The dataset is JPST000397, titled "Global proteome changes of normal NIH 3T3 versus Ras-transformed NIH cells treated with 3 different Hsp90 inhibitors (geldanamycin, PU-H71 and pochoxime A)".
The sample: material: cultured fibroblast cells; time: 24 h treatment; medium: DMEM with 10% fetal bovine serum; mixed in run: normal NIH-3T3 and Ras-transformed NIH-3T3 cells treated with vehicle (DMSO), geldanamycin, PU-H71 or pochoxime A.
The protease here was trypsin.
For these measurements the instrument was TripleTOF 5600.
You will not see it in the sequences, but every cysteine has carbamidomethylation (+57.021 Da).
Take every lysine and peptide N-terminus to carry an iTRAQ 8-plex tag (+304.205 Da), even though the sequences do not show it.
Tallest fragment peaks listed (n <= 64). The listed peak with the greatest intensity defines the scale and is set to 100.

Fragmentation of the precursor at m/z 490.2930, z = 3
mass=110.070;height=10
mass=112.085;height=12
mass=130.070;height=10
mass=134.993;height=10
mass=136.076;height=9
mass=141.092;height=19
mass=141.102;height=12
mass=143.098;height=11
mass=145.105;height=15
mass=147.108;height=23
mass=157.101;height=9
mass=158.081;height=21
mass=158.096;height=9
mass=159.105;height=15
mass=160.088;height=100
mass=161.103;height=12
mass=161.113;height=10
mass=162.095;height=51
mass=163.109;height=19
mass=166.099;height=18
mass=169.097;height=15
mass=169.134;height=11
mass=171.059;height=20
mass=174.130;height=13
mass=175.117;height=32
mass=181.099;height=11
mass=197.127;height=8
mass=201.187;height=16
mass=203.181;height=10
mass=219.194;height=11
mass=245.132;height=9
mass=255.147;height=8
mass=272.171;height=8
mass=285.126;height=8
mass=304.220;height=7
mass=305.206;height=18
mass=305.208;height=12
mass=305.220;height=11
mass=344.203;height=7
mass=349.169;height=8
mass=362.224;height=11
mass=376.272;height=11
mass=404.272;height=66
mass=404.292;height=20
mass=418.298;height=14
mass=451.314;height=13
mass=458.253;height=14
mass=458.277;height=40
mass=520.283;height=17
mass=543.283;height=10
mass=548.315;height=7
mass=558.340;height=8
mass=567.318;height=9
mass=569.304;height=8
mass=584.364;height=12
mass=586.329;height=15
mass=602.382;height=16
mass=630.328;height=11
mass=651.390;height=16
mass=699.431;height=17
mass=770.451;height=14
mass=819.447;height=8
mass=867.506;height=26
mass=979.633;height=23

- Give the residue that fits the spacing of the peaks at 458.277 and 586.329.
  The interval measures 128.052 and matches glutamine (Q), residue mass 128.059.

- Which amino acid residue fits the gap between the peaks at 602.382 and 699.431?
  It works out to 97.049, which fits proline (P) (residue mass 97.053).

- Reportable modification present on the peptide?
  The answer is no.

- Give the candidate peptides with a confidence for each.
  - VPTPALQPVSR	secure, 98%

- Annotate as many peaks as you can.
  175.117: y1; 458.277: y4; 586.329: y5; 770.451: y7; 867.506: y8; 602.382: b3; 699.431: b4; 569.304: y5-17; 584.364: b3-18; 112.085: R-17 immonium